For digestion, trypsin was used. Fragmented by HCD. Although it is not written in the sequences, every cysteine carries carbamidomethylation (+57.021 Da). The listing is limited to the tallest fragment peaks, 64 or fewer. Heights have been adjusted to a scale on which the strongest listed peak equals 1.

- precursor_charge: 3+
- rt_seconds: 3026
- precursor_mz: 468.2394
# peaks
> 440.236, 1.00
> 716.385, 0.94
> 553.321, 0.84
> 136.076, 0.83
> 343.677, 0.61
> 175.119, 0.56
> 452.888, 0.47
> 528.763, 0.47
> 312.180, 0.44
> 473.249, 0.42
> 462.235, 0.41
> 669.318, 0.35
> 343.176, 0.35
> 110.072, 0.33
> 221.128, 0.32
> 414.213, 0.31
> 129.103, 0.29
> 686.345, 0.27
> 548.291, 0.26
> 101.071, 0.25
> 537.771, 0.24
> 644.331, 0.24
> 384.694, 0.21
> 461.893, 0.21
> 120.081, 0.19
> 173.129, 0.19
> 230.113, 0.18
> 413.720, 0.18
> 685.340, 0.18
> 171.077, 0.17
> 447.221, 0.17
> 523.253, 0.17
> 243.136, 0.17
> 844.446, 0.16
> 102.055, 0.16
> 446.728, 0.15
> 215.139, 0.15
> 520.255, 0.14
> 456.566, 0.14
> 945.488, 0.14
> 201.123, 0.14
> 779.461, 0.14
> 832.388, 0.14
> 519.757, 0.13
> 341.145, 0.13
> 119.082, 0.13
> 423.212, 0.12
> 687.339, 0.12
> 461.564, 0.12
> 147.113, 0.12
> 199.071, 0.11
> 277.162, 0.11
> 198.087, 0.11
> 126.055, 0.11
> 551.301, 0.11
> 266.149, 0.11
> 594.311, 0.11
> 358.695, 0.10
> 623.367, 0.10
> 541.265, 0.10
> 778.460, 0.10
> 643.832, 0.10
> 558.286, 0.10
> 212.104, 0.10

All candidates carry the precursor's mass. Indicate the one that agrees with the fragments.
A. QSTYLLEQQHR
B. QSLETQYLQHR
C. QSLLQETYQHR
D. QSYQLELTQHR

B, namely QSLETQYLQHR. Per candidate, the matched b and y ions number 4 for A, 13 for B, 5 for C and 4 for D.

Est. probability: 99%
Peak assignments:
| m/z | ion |
|---|---|
| 440.236 | y3 |
| 716.385 | y5 |
| 553.321 | y4 |
| 136.076 | Imm-Y |
| 175.119 | y1 |
| 528.763 | y8-H2O^2+ |
| 312.180 | y2 |
| 473.249 | y7^2+ |
| 462.235 | precursor-H2O^3+ |
| 669.318 | b6-H2O |
| 110.072 | Imm-H |
| 414.213 | y6-NH3^2+ |
| 101.071 | a1 |
| 537.771 | y8^2+ |
| 173.129 | SL-CO internal |
| 230.113 | TQ internal |
| 243.136 | LE internal |
| 844.446 | y6 |
| 102.055 | Imm-E |
| 215.139 | LE-CO internal |
| 945.488 | y7 |
| 201.123 | SL internal |
| 832.388 | b7-H2O |
| 423.212 | y3-NH3 |
| 687.339 | b6 |
| 199.071 | b2-NH3 |
| 277.162 | y4^2+ |
| 198.087 | b2-H2O |
| 594.311 | y9^2+ |
| 358.695 | y5^2+ |
| 541.265 | b5-H2O |
| 212.104 | TQ-H2O internal |